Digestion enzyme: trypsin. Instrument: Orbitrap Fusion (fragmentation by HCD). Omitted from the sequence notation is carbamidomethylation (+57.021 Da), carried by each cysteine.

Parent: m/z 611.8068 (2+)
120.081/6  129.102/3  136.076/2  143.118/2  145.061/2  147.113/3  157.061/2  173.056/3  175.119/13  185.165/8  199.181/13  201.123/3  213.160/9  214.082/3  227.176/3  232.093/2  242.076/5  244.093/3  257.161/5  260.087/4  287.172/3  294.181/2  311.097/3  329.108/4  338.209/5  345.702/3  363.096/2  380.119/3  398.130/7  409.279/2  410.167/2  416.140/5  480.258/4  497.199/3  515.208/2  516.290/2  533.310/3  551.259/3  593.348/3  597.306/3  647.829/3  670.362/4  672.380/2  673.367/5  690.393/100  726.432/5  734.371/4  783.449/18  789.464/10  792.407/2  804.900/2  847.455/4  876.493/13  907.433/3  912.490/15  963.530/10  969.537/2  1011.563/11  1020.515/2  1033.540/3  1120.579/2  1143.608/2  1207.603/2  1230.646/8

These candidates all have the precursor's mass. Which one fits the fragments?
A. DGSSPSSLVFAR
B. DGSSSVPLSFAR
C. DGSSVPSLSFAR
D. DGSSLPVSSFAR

Best fit: B
Ion matches (b and y): 5 for A, 10 for B, 7 for C and 6 for D.

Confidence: secure
Ion assignments: 120.081: imm. F, 145.061: a2, 173.056: b2, 175.119: y1, 201.123: internal-LS, 232.093: a3, 242.076: b3-H2O, 260.087: b3, 329.108: b4-H2O, 345.702: y6++, 416.140: b5-H2O, 480.258: y4, 515.208: b6-H2O, 593.348: y5, 672.380: y6-H2O, 673.367: y6-NH3, 690.393: y6, 789.464: y7, 876.493: y8, 963.530: y9, 1033.540: y10-NH3